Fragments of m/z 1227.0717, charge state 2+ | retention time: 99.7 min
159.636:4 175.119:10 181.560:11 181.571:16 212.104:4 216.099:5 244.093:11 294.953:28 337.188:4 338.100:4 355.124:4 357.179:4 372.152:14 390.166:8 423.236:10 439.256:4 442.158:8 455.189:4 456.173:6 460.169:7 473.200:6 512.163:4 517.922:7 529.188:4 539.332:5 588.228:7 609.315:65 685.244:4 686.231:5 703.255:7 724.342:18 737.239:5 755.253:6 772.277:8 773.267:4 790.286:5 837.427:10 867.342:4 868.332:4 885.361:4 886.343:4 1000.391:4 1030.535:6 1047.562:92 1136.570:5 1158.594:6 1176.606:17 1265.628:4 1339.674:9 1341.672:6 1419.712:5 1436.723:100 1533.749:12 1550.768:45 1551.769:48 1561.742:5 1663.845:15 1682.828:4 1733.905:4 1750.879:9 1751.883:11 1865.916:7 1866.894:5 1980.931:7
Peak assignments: 175.119 -> y1+, 423.236 -> y3+, 609.315 -> y4+, 724.342 -> y5+, 837.427 -> y6+, 1047.562 -> y8+, 1176.606 -> y9+, 1339.674 -> y10+, 1436.723 -> y11+, 1550.768 -> y12+, 1663.845 -> y13+, 1750.879 -> y14+, 1865.916 -> y15+, 1980.931 -> y16+, 244.093 -> b2+, 372.152 -> b3+, 473.200 -> b4+, 588.228 -> b5+, 703.255 -> b6+, 790.286 -> b7+, 1030.535 -> y8-NH3+, 1158.594 -> y9-H2O+, 1533.749 -> y12-NH3+, 355.124 -> b3-NH3+, 455.189 -> b4-H2O+, 456.173 -> b4-NH3+, 685.244 -> b6-H2O+, 686.231 -> b6-NH3+, 772.277 -> b7-H2O+, 773.267 -> b7-NH3+, 885.361 -> b8-H2O+, 886.343 -> b8-NH3+, 1000.391 -> b9-NH3+, 216.099 -> a2+, 212.104 -> int. NP, 390.166 -> int. PYE, 439.256 -> int. PLID, 460.169 -> int. QTDD, 1551.769 -> y12+ M+1, 1751.883 -> y14+ M+1
Plausible peptides:
1. NEQTDDSINPYEPLIDWFTR (confident)
Modified residues: none; Elemental formula: C109H157N27O38; Monoisotopic mass: 2452.1183 Da; Precursor mass error: +4.3 ppm; Matched intensity: 80%; Backbone bonds with an ion: 16 of 19; Organism: Saccharomyces cerevisiae; Observed mass: 2452.129 Da

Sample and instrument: The sample originates from Saccharomyces cerevisiae. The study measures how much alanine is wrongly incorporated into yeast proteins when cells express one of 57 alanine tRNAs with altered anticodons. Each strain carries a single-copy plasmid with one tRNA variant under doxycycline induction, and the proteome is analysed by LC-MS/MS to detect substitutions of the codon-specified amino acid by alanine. Sample conditions: material: cells; medium: medium lacking leucine and uracil. Enzyme: trypsin. Instrument: Orbitrap Eclipse (fragmentation by HCD).